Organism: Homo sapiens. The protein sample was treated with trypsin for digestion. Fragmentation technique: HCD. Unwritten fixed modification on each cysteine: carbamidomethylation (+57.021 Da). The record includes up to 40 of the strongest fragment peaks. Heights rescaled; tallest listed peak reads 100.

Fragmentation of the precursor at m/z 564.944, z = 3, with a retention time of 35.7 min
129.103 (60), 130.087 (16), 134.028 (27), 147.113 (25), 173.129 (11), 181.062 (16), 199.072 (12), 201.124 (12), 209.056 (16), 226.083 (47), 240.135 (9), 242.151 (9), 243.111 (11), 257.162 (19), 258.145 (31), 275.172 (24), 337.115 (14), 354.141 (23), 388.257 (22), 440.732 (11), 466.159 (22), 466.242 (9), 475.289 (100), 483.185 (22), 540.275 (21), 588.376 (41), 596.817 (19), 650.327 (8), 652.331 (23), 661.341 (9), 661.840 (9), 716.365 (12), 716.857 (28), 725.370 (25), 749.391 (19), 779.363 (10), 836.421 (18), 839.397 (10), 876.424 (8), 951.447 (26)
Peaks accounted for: 147.113 y1 +K | 749.391 y6 | 836.421 y7 +S | 951.447 y8 +D | 540.275 y9^2+ +K | 596.817 y10^2+ +L | 661.341 y11^2+ +E | 725.370 y12^2+ +Q | 129.103 y1-H2O | 130.087 y1-NH3 | 258.145 y2-H2O | 652.331 y11-H2O^2+ | 716.365 y12-H2O^2+ | 716.857 y12-NH3^2+ | 226.083 b2-H2O | 354.141 b3-H2O | 483.185 b4-H2O | 839.397 b7-H2O | 173.129 IS-CO internal | 201.124 IS internal | 243.111 NQ internal | 661.840 y11^2+ iso1
Candidates:
  ENQELKDSCISLQ(+0.98)K - 99%
Mods: deamidation on Q13 | Elemental formula: C69H117N19O28S | Intensity explained: 56% | Bonds covered: 8 of 13 | Precursor neutral mass: 1691.810 Da